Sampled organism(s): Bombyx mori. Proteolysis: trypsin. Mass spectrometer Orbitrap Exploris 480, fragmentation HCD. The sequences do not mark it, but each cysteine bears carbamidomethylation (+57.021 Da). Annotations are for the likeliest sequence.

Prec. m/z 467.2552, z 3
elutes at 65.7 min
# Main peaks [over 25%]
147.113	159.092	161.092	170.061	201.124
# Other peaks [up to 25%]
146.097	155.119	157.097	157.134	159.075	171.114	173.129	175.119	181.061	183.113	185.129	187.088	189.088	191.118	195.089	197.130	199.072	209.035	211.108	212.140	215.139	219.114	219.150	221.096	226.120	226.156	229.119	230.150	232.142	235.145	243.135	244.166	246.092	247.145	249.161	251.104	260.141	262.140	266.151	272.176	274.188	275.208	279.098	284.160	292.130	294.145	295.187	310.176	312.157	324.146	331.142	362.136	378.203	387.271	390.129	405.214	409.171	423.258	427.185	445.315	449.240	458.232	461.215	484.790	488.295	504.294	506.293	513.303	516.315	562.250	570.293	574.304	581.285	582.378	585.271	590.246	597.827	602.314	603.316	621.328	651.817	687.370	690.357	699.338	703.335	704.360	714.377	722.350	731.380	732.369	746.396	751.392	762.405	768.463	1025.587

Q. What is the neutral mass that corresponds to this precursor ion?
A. Using (m/z − 1.00728) × 3, the mass is 1398.744 Da.

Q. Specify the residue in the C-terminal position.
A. Lysine (K).

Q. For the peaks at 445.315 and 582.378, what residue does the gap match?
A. A difference of 137.063 is observed; it matches histidine (H), residue mass 137.059.

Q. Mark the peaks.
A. y(1) = 147.113; imm(W) = 159.092; a(2) = 161.092; b(2) = 189.088; y(2) = 275.208; int WGS = 331.142; y(4) = 445.315; y(8) 2+ = 484.790; y(9)-H2O 2+ = 504.294; y(9) 2+ = 513.303; y(5) = 582.378; y(10)-NH3 2+ = 597.827; y(6) = 768.463; y(9) = 1025.587

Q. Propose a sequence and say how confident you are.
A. STWGSLWHGIKK
Confidence: 0.99

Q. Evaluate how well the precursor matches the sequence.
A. Theoretical m/z = 467.2542, thus error = +2.1 ppm.

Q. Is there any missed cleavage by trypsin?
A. Total missed: 1 (after K11).